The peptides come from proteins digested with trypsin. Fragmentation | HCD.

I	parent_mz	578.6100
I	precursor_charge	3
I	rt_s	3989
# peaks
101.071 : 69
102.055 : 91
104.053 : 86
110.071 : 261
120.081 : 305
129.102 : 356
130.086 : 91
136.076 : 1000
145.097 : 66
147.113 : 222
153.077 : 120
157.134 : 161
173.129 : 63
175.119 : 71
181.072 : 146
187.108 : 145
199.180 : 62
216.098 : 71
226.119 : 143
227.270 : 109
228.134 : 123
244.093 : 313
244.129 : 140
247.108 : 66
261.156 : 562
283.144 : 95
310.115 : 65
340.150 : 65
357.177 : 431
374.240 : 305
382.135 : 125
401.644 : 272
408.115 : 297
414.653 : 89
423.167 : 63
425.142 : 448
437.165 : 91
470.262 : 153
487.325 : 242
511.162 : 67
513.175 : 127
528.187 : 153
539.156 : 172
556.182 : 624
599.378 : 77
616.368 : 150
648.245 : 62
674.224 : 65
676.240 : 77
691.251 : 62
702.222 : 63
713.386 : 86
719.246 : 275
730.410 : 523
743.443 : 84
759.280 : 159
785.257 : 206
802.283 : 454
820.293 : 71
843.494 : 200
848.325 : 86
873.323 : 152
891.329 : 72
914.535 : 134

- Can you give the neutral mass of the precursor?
  The m/z less the proton mass (1.00728), all multiplied by 3, is 1732.808 Da.

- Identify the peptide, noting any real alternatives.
  * [Carbamyl]-HEDMYTAINELINK (0.90)

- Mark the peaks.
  [(102.055, "imm(E)"), (104.053, "imm(M)"), (110.071, "imm(H)"), (129.102, "y1-H2O"), (130.086, "y1-NH3"), (136.076, "imm(Y)"), (147.113, "y1"), (153.077, "a1"), (181.072, "b1"), (216.098, "internal NE-CO"), (228.134, "internal IN"), (244.093, "internal NE"), (244.129, "y2-NH3"), (261.156, "y2"), (310.115, "b2"), (357.177, "internal INE"), (374.240, "y3"), (401.644, "b6-H2O++"), (425.142, "b3"), (437.165, "b7-H2O++"), (470.262, "internal INEL"), (487.325, "y4"), (528.187, "a4"), (556.182, "b4"), (616.368, "y5"), (691.251, "a5"), (713.386, "y6-NH3"), (719.246, "b5"), (730.410, "y6"), (802.283, "b6-H2O"), (820.293, "b6"), (843.494, "y7"), (873.323, "b7-H2O"), (891.329, "b7"), (914.535, "y8")]